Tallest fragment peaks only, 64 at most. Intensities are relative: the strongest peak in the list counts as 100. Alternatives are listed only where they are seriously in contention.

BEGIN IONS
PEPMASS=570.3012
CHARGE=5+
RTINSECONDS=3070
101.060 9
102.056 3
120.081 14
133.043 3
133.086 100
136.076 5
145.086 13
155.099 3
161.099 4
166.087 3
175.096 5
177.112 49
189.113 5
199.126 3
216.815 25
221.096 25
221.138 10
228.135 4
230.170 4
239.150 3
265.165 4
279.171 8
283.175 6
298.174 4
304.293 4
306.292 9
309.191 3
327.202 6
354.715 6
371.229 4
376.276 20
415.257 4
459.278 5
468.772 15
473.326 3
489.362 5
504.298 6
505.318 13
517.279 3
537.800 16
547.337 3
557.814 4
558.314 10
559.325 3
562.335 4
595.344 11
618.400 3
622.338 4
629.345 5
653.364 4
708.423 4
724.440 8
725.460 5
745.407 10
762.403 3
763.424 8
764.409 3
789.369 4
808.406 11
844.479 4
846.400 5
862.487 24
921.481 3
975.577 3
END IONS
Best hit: [TMT6plex]-AQEAC[Carbamidomethyl]GPLEMDSALSVVQNLEK[TMT6plex] (90%)
Precursor error: +4.8 ppm; Explained intensity: 12%; Bond coverage: 7 of 21; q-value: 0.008
What each peak is: E immonium (102.056), C(cam) immonium (133.043), tag ion (230.170), y1+ (376.276), y2+ (505.318), b3+ (558.314), y3+ (618.400), b4+ (629.345), b5+ (789.369), b6+ (846.400)

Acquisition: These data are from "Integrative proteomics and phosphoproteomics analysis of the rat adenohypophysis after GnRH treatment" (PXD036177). Biological source: Rattus norvegicus. The sample: material: adenohypophysis; multiplexed conditions: negative control and GnRH (gonadorelin) treated. The protease used was trypsin. The instrument was Q Exactive HF, and the fragmentation method was HCD.